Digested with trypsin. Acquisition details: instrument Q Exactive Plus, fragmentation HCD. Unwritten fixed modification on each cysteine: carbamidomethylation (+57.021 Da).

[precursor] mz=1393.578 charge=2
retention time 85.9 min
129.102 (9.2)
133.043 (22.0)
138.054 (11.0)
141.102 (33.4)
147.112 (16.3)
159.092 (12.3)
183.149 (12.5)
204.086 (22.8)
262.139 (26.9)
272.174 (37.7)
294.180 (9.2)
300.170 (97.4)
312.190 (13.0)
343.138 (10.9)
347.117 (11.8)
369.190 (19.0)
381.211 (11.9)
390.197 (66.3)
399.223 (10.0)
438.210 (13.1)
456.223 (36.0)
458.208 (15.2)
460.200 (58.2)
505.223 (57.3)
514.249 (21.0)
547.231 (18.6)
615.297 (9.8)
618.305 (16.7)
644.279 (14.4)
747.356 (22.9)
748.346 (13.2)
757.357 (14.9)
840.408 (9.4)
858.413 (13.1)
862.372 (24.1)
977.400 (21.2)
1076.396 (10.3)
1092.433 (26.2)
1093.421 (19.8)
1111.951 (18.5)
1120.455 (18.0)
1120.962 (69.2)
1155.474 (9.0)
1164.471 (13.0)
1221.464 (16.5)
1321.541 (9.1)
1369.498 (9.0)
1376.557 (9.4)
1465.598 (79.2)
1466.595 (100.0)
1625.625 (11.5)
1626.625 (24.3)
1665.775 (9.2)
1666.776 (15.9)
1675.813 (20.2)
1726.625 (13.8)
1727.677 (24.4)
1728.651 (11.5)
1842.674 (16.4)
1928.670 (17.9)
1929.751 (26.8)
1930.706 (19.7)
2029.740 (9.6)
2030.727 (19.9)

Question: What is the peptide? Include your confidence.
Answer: IWCSPLTSDTCPFEDDDEIDGADK (prob. 99%)

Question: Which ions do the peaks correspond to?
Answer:
y1: 147.11
y2: 262.14
y4: 390.20
y5: 505.22
y6: 618.31
y7: 747.36
y8: 862.37
y9: 977.40
y10: 1092.43
y11: 1221.46
y13: 1465.60
y14: 1625.63
y20^2: 1120.46
b2: 300.17
b3: 460.20
b4: 547.23
b5: 644.28
b6: 757.36
b7: 858.41
b11: 1321.54
y1-18: 129.10
y20-17^2: 1111.95
y21-17^2: 1155.47
b7-18: 840.41
a2: 272.17
internal-PLT-18: 294.18
internal-PLT: 312.19
internal-WC: 347.12
internal-SPLT: 399.22
internal-CSPL: 458.21
internal-PLTSD: 514.25
internal-PLTSDT: 615.30
immonium C(cam): 133.04
immonium W: 159.09
y13 M+1: 1466.60

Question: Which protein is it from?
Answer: ACT domain-containing protein (AXG93_3491s1010, A0A176VPN1), residues 393 to 416.